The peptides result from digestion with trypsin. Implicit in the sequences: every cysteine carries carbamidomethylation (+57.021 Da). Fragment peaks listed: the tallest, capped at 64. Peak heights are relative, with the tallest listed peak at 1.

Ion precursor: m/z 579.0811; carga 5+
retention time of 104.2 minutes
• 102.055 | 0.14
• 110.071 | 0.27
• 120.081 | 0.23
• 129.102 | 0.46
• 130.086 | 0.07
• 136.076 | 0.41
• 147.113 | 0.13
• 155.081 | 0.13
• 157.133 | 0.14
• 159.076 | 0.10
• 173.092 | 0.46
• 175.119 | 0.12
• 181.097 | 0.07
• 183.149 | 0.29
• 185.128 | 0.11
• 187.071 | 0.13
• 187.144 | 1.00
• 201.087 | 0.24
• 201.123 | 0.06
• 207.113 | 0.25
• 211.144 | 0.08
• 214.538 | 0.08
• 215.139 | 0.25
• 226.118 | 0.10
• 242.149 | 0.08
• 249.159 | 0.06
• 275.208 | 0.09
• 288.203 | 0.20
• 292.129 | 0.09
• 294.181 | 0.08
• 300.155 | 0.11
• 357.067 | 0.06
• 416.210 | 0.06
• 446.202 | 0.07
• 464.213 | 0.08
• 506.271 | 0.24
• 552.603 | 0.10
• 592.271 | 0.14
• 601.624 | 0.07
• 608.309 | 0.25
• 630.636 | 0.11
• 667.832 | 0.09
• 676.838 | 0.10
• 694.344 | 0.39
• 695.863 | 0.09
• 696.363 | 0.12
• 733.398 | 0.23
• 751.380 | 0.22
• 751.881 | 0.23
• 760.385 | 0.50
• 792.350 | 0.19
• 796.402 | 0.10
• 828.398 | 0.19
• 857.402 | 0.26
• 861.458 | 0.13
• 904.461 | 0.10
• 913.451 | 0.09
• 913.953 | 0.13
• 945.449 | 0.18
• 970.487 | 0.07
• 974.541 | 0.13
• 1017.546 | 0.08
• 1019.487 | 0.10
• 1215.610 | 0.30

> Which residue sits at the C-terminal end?
Residue: arginine (R).

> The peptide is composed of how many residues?
It has 25 residues.

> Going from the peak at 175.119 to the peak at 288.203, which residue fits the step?
With a residue mass of 113.084, leucine or isoleucine (L/I) matches the gap of 113.084.

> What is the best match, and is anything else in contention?
AEGENYKPLSFGM[Oxidation]VHPVSTHNYELR, probability 0.99

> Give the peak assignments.
y1	175.119
y2	288.203
y5	694.344
y6^2+	416.210
y8	1019.487
y10	1215.610
y10^2+	608.309
y11^2+	676.838
y14^2+	828.398
y14^3+	552.603
y15^3+	601.624
y16^2+	945.449
y16^3+	630.636
b2	201.087
b7	792.350
y11-H2O^2+	667.832
y14-CH4SO^2+	796.402
y16-CH4SO^2+	913.451
a2	173.092
int(SFG)	292.129
immonium E	102.055
immonium H	110.071
immonium F	120.081
immonium Y	136.076
y16-CH4SO^2+ isotope	913.953

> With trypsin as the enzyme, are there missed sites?
No site was missed.

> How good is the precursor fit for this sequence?
Theoretical m/z = 579.0814, thus error = -0.6 ppm.